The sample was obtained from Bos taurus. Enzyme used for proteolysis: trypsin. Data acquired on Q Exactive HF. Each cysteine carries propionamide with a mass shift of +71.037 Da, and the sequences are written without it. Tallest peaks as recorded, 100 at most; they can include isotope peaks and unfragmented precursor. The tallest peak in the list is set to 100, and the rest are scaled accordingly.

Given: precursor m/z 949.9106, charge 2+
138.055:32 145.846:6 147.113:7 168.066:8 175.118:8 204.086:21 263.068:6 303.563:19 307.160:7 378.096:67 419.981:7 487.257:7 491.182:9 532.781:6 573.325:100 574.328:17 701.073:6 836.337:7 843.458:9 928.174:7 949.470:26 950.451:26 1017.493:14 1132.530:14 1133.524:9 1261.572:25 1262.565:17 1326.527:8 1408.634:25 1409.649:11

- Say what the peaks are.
  147.113: y1 +K
573.325: y5
843.458: y8 +GNV
1017.493: y9 +C
1132.530: y10 +D
1261.572: y11 +E
1408.634: y12 +F
378.096: b3 +DDM[Oxidation]
491.182: b4 +I
263.068: int. DM[Oxidation]
574.328: y5 M+1
1133.524: y10 M+1
1262.565: y11 M+1
1409.649: y12 M+1

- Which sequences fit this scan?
  DDM[Oxidation]IFEDCGNVPSELK
Confidence: 99%
Lower-ranked matches: n/a

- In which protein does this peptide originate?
  Sodium/potassium-transporting ATPase subunit beta (ATP1B1, G3MWR4), residues 119 to 134.

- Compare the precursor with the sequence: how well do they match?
  Since the calculated m/z is 949.9110, the error works out to -0.4 ppm.

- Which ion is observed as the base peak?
  The peak at m/z 573.325 is y5: the last 5 residues (PSELK), charge 1+.